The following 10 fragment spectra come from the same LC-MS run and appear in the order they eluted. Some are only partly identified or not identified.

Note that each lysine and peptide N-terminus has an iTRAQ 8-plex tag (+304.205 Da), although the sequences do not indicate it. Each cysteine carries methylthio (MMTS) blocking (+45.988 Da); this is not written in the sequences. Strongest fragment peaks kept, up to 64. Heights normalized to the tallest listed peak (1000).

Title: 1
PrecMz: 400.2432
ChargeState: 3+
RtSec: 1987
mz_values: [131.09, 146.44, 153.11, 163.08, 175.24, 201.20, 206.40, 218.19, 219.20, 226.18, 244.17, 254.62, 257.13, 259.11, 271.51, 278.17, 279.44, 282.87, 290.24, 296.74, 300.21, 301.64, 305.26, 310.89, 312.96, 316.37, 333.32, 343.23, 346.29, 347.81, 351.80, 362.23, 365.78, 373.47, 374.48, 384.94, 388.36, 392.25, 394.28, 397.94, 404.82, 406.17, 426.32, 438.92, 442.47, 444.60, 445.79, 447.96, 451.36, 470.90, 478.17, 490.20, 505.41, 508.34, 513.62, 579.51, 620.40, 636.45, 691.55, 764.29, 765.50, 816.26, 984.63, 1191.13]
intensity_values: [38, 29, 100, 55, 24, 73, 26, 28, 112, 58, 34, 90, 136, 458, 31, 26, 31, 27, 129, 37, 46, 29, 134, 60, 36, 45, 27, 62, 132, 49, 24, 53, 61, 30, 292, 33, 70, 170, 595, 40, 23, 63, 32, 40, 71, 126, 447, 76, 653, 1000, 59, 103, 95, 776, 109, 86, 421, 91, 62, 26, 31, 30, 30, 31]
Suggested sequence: no peptide assigned

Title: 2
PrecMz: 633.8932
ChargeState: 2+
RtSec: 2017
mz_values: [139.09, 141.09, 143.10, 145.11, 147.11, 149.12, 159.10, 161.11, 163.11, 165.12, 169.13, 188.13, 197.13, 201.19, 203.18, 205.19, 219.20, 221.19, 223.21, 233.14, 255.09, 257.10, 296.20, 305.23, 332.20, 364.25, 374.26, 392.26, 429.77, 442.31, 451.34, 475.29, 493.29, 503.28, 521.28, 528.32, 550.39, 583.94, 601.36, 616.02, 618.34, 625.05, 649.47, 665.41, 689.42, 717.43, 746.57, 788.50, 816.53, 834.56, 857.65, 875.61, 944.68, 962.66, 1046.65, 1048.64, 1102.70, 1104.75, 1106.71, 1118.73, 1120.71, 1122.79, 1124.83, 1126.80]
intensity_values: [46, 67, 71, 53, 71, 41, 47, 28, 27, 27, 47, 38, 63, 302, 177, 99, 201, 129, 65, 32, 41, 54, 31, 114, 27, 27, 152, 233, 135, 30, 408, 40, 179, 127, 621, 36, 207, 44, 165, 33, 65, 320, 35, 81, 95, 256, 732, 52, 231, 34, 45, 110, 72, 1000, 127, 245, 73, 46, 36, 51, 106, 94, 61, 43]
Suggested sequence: unidentified

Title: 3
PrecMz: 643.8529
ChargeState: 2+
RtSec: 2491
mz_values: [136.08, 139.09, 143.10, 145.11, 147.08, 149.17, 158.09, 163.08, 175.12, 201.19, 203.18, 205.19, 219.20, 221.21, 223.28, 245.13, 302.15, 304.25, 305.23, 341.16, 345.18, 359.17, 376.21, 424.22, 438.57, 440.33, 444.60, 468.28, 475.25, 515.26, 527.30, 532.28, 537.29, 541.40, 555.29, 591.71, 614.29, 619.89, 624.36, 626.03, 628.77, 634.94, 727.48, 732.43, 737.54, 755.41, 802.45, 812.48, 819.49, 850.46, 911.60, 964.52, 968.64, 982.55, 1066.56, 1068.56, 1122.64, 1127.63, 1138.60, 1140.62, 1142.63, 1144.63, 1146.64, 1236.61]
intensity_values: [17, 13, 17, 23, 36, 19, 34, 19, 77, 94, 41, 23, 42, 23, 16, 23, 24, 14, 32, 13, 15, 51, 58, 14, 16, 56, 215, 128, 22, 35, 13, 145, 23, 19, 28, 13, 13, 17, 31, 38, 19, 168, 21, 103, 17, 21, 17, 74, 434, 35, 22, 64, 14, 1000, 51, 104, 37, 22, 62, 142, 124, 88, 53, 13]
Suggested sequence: YSSLGVGGSR
Estimated confidence: 0.95
Fragment assignments: y1 at 175.12, y4 at 376.21, y5 at 475.25, y6 at 532.28, y8 at 732.43, y9 at 819.49, b1 at 468.28, b2 at 555.29, b4 at 755.41, b5 at 812.48, b6 at 911.60, y1-NH3 at 158.09, y2-NH3 at 245.13, y3-NH3 at 302.15, y4-NH3 at 359.17, y6-NH3 at 515.26, b2-H2O at 537.29, b3-H2O at 624.36, a1 at 440.33, a2 at 527.30, a4 at 727.48, prec-H2O^2+ at 634.94, imm(Y) at 136.08

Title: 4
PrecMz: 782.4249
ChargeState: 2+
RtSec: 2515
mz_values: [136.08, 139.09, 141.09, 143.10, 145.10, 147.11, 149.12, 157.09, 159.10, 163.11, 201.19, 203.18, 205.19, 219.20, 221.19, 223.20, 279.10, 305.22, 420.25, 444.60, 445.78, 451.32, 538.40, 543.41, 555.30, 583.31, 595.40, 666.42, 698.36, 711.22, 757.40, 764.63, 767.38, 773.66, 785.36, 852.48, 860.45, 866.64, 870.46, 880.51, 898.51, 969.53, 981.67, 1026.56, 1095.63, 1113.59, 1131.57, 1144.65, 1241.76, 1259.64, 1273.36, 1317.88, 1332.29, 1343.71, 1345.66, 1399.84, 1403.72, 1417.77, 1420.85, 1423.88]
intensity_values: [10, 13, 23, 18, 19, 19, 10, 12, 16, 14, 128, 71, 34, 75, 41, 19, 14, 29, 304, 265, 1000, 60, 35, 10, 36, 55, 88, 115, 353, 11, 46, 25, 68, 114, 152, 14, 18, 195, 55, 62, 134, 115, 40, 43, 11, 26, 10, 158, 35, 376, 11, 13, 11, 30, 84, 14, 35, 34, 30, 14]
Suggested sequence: DYDSIAGSK
Estimated confidence: 0.98
Fragment assignments: y1 at 451.32, y2 at 538.40, y3 at 595.40, y4 at 666.42, y6 at 866.64, y7 at 981.67, y8 at 1144.65, b1 at 420.25, b2 at 583.31, b3 at 698.36, b4 at 785.36, b5 at 898.51, b6 at 969.53, b7 at 1026.56, b8 at 1113.59, b4-H2O at 767.38, b5-H2O at 880.51, a2 at 555.30, a4 at 757.40, a5 at 870.46, prec-H2O^2+ at 773.66, imm(Y) at 136.08

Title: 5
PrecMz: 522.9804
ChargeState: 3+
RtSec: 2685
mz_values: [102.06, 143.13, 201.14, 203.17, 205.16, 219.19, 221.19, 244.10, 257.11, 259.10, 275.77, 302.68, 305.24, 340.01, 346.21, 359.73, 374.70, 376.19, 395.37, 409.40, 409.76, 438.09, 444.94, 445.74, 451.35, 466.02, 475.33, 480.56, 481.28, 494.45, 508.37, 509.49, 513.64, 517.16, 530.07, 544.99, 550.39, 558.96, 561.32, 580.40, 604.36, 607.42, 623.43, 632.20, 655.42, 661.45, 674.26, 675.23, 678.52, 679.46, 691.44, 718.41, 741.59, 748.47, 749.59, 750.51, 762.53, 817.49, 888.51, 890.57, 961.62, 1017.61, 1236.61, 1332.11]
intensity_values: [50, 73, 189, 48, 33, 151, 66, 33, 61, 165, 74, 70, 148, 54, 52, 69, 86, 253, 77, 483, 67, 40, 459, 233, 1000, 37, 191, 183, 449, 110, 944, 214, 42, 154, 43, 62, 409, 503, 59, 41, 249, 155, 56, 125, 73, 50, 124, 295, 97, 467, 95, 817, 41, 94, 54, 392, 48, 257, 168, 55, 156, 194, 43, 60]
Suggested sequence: AVENVAEVK
Estimated confidence: 0.99
Fragment assignments: y1 at 451.35, y2 at 550.39, y2^2+ at 275.77, y3 at 679.46, y4 at 750.51, b1 at 376.19, b2 at 475.33, b3 at 604.36, b4 at 718.41, b4^2+ at 359.73, b5 at 817.49, b5^2+ at 409.40, b6 at 888.51, b6^2+ at 444.94, b7 at 1017.61, b8^2+ at 558.96, y3-H2O at 661.45, prec-H2O^3+ at 517.16

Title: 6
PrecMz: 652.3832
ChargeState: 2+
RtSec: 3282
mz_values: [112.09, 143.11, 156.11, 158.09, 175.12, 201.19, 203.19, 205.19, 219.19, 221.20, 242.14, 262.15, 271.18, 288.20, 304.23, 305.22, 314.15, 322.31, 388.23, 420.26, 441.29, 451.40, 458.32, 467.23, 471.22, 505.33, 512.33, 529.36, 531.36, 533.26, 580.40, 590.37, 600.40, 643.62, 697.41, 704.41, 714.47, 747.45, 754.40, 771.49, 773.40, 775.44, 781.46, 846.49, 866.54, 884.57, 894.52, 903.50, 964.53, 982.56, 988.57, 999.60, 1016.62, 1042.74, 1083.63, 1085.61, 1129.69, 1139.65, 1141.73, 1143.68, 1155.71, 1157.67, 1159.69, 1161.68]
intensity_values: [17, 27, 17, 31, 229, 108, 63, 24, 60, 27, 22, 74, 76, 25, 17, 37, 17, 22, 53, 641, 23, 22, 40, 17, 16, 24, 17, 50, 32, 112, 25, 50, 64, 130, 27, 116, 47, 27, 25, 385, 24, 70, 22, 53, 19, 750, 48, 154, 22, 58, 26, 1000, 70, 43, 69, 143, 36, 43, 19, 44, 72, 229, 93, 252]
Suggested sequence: DIGNAAGLLR
Estimated confidence: 0.99
Fragment assignments: y1 at 175.12, y2 at 288.20, y4 at 458.32, y5 at 529.36, y6 at 600.40, y7 at 714.47, y8 at 771.49, y9 at 884.57, b1 at 420.26, b2 at 533.26, b3 at 590.37, b4 at 704.41, b5 at 775.44, b6 at 846.49, b7 at 903.50, b8 at 1016.62, b9 at 1129.69, y1-NH3 at 158.09, y2-NH3 at 271.18, y4-NH3 at 441.29, y5-NH3 at 512.33, y7-NH3 at 697.41, y8-NH3 at 754.40, y9-H2O at 866.54, b8-NH3 at 999.60, a2 at 505.33, a5 at 747.45, a8 at 988.57, prec-H2O^2+ at 643.62

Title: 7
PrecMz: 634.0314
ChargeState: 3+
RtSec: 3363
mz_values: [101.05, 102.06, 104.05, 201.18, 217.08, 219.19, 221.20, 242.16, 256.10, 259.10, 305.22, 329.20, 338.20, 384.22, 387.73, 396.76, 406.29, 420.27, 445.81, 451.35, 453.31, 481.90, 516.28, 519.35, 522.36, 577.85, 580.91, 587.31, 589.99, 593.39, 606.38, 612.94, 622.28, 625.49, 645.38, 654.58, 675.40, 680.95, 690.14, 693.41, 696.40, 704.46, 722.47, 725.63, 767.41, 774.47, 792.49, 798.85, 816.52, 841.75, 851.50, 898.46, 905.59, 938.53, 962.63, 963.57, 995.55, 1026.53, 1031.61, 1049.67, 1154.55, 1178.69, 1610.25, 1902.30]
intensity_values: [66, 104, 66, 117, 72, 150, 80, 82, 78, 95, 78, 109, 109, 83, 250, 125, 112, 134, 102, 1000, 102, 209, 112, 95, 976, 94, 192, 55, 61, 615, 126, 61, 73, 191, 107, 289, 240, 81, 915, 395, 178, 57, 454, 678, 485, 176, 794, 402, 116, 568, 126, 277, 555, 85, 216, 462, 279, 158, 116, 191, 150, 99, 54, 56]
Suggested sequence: TLSSVLGSEEAAK
Estimated confidence: 0.99
Fragment assignments: y1 at 451.35, y2 at 522.36, y3 at 593.39, y4 at 722.47, y5 at 851.50, y6 at 938.53, y7 at 995.55, b1 at 406.29, b2 at 519.35, b3 at 606.38, b4 at 693.41, b5 at 792.49, b5^2+ at 396.76, b6 at 905.59, b6^2+ at 453.31, b7 at 962.63, b7^2+ at 481.90, b8 at 1049.67, b9 at 1178.69, b9^2+ at 589.99, b10^2+ at 654.58, b11^2+ at 690.14, b12^2+ at 725.63, y4-H2O at 704.46, b4-H2O at 675.40, b5-H2O at 774.47, b8-H2O at 1031.61, b8-H2O^2+ at 516.28, b9-H2O^2+ at 580.91, b10-H2O^2+ at 645.38, b11-H2O^2+ at 680.95

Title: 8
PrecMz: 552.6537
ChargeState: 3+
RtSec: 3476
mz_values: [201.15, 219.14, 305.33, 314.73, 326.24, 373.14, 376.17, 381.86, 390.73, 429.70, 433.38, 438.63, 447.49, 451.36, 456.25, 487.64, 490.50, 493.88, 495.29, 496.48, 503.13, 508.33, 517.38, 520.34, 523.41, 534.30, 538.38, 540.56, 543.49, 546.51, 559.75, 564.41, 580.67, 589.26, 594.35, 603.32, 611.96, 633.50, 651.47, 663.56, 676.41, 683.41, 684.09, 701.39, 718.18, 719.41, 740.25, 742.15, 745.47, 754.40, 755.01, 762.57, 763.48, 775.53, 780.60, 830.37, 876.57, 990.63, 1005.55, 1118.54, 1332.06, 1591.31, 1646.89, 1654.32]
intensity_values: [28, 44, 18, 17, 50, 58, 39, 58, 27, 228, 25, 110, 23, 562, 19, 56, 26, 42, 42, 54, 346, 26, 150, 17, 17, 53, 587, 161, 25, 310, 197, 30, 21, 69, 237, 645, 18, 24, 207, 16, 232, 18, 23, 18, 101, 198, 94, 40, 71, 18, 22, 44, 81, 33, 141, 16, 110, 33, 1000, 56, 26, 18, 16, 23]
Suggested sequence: AGGWSIELSK
Estimated confidence: 0.99
Fragment assignments: y1 at 451.36, y2 at 538.38, y3 at 651.47, y3^2+ at 326.24, y4 at 780.60, y4^2+ at 390.73, y5^2+ at 447.49, b1 at 376.17, b4 at 676.41, b5 at 763.48, b6 at 876.57, b7 at 1005.55, b7^2+ at 503.13, b8 at 1118.54, b8^2+ at 559.75, b9^2+ at 603.32, y3-H2O at 633.50, y4-H2O at 762.57, b5-H2O at 745.47, b5-H2O^2+ at 373.14, b6-H2O^2+ at 429.70, b9-H2O^2+ at 594.35, b6^2+ or y5-H2O^2+ at 438.63, prec-H2O^3+ at 546.51

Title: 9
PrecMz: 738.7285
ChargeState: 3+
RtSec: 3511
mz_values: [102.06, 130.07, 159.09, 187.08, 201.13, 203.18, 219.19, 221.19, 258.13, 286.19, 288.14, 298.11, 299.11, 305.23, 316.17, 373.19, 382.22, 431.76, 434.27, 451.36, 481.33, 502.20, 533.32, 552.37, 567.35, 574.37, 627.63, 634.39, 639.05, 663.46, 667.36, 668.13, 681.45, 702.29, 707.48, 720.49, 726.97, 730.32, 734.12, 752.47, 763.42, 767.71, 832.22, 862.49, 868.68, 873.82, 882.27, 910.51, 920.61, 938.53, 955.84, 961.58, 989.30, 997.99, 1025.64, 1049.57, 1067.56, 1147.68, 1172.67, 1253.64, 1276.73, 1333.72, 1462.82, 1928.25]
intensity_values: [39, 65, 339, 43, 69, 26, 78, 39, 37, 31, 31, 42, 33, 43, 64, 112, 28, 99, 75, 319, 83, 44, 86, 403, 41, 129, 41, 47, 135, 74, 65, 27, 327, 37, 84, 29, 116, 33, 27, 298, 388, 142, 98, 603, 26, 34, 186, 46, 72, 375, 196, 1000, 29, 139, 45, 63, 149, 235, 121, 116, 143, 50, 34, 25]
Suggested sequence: EVTEVVWEGEAETK
Estimated confidence: 0.99
Fragment assignments: y1 at 451.36, y2 at 552.37, y3 at 681.45, y4 at 752.47, y6 at 938.53, y7 at 1067.56, y8 at 1253.64, y8^2+ at 627.63, b2 at 533.32, b3 at 634.39, b4 at 763.42, b4^2+ at 382.22, b5 at 862.49, b5^2+ at 431.76, b6 at 961.58, b6^2+ at 481.33, b7 at 1147.68, b7^2+ at 574.37, b8 at 1276.73, b8^2+ at 639.05, b9 at 1333.72, b9^2+ at 667.36, b10 at 1462.82, b11^2+ at 767.71, b12^2+ at 832.22, y3-H2O at 663.46, y6-H2O at 920.61, y7-H2O at 1049.57, b13^2+ or y13-H2O^2+ at 882.27, imm(W) at 159.09

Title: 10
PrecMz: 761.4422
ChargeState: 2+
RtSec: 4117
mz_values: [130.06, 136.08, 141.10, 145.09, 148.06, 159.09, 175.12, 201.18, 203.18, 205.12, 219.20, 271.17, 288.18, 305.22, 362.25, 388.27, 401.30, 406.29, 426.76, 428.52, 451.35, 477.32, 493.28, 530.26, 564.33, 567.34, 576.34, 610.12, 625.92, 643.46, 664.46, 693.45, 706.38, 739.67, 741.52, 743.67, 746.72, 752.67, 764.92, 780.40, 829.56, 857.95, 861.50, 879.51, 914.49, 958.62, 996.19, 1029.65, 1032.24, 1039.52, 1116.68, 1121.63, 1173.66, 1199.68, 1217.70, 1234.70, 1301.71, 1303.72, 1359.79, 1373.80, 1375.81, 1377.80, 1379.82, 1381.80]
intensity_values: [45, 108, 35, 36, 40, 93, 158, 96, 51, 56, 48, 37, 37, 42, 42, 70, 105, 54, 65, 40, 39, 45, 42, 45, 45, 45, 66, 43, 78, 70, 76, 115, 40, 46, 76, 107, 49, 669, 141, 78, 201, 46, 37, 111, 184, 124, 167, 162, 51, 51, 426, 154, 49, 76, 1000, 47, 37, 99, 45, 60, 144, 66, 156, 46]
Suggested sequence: TSAESVLEILR
Estimated confidence: 0.99
Fragment assignments: y1 at 175.12, y2 at 288.18, y3 at 401.30, y4 at 530.26, y5 at 643.46, y7 at 829.56, y8 at 958.62, y9 at 1029.65, y10 at 1116.68, b1 at 406.29, b2 at 493.28, b3 at 564.33, b4 at 693.45, b5 at 780.40, b6 at 879.51, b8 at 1121.63, b9 at 1234.70, y2-NH3 at 271.17, b6-H2O at 861.50, b9-NH3 at 1217.70, prec-H2O^2+ at 752.67

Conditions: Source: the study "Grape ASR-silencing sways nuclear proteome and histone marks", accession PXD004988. The material is from Vitis vinifera. The study examines how RNAi knockdown of the grape ASR gene VvMSA affects the nuclear proteome of embryogenic cells. Nuclear proteins from wild-type and VvMSA-RNAi cells, four biological replicates each, were split into three sequential extraction fractions. Each fraction set was compared by iTRAQ 8-plex after SCX peptide fractionation. Conditions of this sample: strain: 41B embryogenic cell line; material: nuclei of embryogenic suspension cells; medium: half-strength MS medium with glycerol, maltose and naphthoxyacetic acid; extract: NaCl fraction (nucleosolic proteins); itraq mix: wild type (4 channels) and VvMSA-RNAi (4 channels). enzyme=trypsin. Source instrument: LTQ Orbitrap Velos. Low-resolution MS/MS; allow 0.5 m/z on fragment masses.